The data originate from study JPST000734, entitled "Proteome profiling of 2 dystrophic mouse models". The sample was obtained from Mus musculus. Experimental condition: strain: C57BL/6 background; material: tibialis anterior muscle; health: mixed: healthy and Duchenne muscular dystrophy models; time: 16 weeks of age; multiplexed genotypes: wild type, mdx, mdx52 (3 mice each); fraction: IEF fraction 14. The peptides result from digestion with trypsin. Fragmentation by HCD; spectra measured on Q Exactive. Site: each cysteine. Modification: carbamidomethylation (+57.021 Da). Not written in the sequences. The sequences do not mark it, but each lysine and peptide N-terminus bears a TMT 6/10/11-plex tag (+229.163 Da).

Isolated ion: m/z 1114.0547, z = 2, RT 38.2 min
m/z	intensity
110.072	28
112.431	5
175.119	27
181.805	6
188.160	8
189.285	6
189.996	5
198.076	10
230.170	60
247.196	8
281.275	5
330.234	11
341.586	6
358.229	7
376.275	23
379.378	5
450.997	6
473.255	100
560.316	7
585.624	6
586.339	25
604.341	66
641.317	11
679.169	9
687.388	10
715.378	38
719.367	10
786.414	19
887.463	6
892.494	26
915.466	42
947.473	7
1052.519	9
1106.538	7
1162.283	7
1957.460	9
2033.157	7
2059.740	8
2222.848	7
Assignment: QDLEAEHVEVEDTTLNR [near certain, 99%]
Chemical formula: C90[13C]4H152N25[15N]O36; Mass error: -0.8 ppm; Matched intensity: 70%; Cleavages seen: 11 of 16; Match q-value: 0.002; Order not fixed by the main ion series: V8-E9, V10-E11, T13-N16
Ion assignments: immonium H 110.072; y1 175.119; cleaved tag 230.170; a1 330.234; b1 358.229; b2 473.255; b3 586.339; y5 604.341; a4 687.388; b4 715.378; y6 719.367; b5 786.414; a6 887.463; b6 915.466; y8 947.473; b7 1052.519